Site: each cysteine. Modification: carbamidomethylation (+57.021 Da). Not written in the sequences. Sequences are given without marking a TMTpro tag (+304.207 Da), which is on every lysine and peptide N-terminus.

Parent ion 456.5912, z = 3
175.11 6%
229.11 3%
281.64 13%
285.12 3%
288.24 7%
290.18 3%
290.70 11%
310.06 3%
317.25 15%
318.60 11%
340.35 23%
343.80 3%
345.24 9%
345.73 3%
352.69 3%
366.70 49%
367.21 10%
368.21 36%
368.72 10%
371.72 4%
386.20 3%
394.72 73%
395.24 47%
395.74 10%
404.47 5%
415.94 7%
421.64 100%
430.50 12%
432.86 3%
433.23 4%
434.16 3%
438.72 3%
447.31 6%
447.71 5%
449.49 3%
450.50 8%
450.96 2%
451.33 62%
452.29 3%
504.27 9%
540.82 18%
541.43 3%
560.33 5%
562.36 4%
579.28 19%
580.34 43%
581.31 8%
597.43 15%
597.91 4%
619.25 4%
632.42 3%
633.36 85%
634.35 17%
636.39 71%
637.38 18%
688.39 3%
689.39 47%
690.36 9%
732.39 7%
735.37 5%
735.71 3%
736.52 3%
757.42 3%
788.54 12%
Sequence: AGAEVGQYLR - confident, 99%
Theoretical neutral mass: 1366.7530 Da
Intensity explained: 51%
Cleavages seen: 7 of 9
From protein: UDP-glucose 4-epimerase (KY5_0698, A0A291Q2K6)
Protein positions: 197-206
Organism: Streptomyces formicae
Precursor neutral mass: 1366.752 Da
Order not shown by the fragments: A1-A3
Fragment annotation:
175.11 6% [y1]
229.11 3% [none]
281.64 13% [none]
285.12 3% [none]
288.24 7% [y2]
290.18 3% [none]
290.70 11% [none]
310.06 3% [none]
317.25 15% [b4++]
318.60 11% [y5++]
340.35 23% [none]
343.80 3% [none]
345.24 9% [none]
345.73 3% [none]
352.69 3% [none]
366.70 49% [b5++]
367.21 10% [none]
368.21 36% [y6++]
368.72 10% [none]
371.72 4% [none]
386.20 3% [none]
394.72 73% [none]
395.24 47% [b6++]
395.74 10% [none]
404.47 5% [none]
415.94 7% [none]
421.64 100% [none]
430.50 12% [none]
432.86 3% [y7++]
433.23 4% [none]
434.16 3% [none]
438.72 3% [none]
447.31 6% [none]
447.71 5% [none]
449.49 3% [none]
450.50 8% [none]
450.96 2% [none]
451.33 62% [y3]
452.29 3% [y3 M+1]
504.27 9% [b3]
540.82 18% [b8++]
541.43 3% [none]
560.33 5% [none]
562.36 4% [y4-NH3]
579.28 19% [y4]
580.34 43% [none]
581.31 8% [none]
597.43 15% [b9++]
597.91 4% [none]
619.25 4% [none]
632.42 3% [none]
633.36 85% [b4]
634.35 17% [b4 M+1]
636.39 71% [y5]
637.38 18% [y5 M+1]
688.39 3% [none]
689.39 47% [none]
690.36 9% [none]
732.39 7% [b5]
735.37 5% [y6]
735.71 3% [none]
736.52 3% [none]
757.42 3% [none]
788.54 12% [none]

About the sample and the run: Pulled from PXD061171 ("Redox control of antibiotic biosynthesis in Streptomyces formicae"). The sample was prepared from Streptomyces formicae. Proteolysis: trypsin. Spectra were acquired by CID fragmentation; the instrument was Orbitrap Eclipse. Fragment masses are of low resolution, good to about 0.5 m/z.